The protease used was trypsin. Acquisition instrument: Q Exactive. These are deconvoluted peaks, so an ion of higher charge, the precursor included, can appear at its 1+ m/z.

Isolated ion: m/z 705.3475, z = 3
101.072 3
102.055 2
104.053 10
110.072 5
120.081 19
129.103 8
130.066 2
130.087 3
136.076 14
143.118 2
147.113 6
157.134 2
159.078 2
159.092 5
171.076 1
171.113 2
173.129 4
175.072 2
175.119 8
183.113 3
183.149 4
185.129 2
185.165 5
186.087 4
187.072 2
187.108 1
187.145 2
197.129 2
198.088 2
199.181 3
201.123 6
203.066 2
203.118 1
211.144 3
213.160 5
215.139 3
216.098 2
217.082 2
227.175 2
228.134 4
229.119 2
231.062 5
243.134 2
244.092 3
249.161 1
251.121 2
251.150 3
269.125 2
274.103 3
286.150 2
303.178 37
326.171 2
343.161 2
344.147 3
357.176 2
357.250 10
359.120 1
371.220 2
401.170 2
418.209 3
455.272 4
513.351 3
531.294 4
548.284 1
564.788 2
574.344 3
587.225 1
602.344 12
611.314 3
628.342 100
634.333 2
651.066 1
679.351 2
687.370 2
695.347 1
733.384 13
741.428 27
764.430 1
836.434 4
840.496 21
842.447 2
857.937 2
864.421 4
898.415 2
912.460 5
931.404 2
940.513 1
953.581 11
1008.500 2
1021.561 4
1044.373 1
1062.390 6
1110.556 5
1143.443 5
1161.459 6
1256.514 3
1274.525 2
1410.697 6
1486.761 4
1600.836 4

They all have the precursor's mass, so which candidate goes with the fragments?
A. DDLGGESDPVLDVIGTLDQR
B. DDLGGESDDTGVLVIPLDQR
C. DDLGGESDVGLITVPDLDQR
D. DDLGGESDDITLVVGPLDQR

B = DDLGGESDDTGVLVIPLDQR. b and y ions that find a matching peak: 8 for A, 14 for B, 9 for C and 9 for D.

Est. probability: 0.99
Annotated peaks:
628.34 → y5
303.18 → y2
741.43 → y6
840.50 → y7
953.58 → y8
175.12 → y1
1161.46 → b12
1062.39 → b11
201.12 → internal-DL-CO
1143.44 → b12-H2O
231.06 → b2
185.17 → internal-VL-CO
213.16 → internal-VL
228.13 → internal-LGG
183.15 → internal-IP-CO
531.29 → y4
274.10 → internal-GES
244.09 → internal-DQ
418.21 → y3
611.31 → y5-NH3
101.07 → imm. Q
211.14 → internal-IP
344.15 → b3
326.17 → internal-PLD
203.07 → a2
171.11 → internal-LG
102.06 → imm. E
229.12 → internal-DL
343.16 → internal-DLGG
143.12 → internal-LG-CO
357.18 → internal-LDQ
371.22 → y6++
401.17 → b4
216.10 → internal-DQ-CO
286.15 → y2-NH3
187.07 → internal-GE
217.08 → internal-ES
159.08 → internal-TG
1044.37 → b11-H2O